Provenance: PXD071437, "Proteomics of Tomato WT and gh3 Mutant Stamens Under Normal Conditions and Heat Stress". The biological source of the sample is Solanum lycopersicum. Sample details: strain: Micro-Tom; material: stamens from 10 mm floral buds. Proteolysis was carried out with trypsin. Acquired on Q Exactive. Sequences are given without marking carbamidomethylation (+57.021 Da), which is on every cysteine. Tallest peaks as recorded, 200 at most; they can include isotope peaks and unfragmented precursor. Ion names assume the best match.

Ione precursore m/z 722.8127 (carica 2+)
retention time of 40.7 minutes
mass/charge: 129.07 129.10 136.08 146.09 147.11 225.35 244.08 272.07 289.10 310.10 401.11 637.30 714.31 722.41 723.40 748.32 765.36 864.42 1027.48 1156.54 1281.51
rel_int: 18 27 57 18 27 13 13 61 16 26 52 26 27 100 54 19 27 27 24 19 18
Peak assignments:
y1-H2O+: 129.10
immonium Y: 136.08
y1+: 147.11
b2-NH3+: 272.07
b2+: 289.10
b3-NH3+: 401.11
y5+: 637.30
precursor-NH3++: 714.31
y6-NH3+: 748.32
y6+: 765.36
y7+: 864.42
y8+: 1027.48
y9+: 1156.54
b10-NH3+: 1281.51
Call: QCEYVQNNFDK (very high, 99%)
Modified residues: only the fixed ones
Elemental formula: C61H89N17O22S
Theoretical neutral mass: 1443.6089 Da
Mass error: +1.4 ppm
Bond coverage: 6 of 10
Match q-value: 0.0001
From protein: Serine aminopeptidase S33 domain-containing protein (LOC101254287, A0A3Q7FUU7)
Organism: Solanum lycopersicum
Neutral mass: 1443.611 Da